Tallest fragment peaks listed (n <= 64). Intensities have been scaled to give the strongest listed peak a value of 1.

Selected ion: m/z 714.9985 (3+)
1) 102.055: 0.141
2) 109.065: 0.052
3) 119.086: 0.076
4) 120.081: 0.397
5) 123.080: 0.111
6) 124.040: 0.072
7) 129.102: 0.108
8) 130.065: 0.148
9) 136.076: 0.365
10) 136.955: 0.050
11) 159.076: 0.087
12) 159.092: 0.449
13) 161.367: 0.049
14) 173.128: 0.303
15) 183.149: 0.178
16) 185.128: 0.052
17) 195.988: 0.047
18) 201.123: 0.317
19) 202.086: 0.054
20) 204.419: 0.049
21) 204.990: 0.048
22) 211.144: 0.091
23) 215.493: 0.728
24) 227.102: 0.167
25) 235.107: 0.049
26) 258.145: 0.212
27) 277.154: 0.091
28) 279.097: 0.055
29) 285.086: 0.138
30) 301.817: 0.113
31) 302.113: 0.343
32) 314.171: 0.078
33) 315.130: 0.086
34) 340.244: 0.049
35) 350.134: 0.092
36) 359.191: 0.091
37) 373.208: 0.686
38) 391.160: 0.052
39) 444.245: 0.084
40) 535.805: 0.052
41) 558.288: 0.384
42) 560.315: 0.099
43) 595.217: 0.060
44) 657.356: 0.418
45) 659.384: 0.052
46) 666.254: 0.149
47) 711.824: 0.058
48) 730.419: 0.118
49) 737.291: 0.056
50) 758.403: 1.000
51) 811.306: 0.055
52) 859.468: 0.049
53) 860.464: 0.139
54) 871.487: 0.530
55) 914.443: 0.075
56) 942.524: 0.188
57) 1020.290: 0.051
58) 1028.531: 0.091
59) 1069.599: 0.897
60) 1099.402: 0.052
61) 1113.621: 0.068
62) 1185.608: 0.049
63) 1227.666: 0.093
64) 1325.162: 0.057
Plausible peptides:
- WDYAAGM[+15.9949]FNEAITVNAPEK 0.99
Modifications: oxidation on M7
Molecular formula: C96H139N23O31S
Intensity explained: 59%
Bonds covered: 10 of 18
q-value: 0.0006
From protein: NAD(P)H-quinone oxidoreductase subunit H (ndhH, P27724)
Residues: 70-88
Organism: Synechocystis sp.
Precursor neutral mass: 2141.974 Da
Order not shown by the fragments: W1-D2, Y3-M7, N9-E10, P17-K19
Fragment annotation:
imm. E	102.055
imm. F	120.081
y(1)-H2O+	129.102
imm. Y	136.076
imm. W	159.092
internal TV-CO	173.128
internal AI	185.128
internal TV	201.123
internal PE	227.102
internal YA	235.107
y(2)-H2O+	258.145
internal DY	279.097
b(2)+	302.113
internal EAI	314.171
internal NEA	315.130
internal DYA	350.134
y(3)+	373.208
internal FNE	391.160
y(4)+	444.245
y(5)+	558.288
y(6)+	657.356
y(7)+	758.403
b(7)+	811.306
y(8)+	871.487
y(9)+	942.524
y(11)+	1185.608

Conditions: Derived from Synechocystis sp. PCC 6803. Experimental condition: strain: PCC 6803; material: cells; genotype: wild type with plasmid pVZ322S expressing Slr1079-3xFLAG; treatment: bait: Slr1079-3xFLAG; time: 24 h after rhamnose induction; medium: CD medium (high-density cultivation); extract: anti-FLAG co-immunoprecipitation eluate. Peptides were generated by digestion with trypsin. Instrument of acquisition: Q Exactive HF. Multiply charged fragments may be listed at their singly charged m/z, since the data were charge-deconvoluted.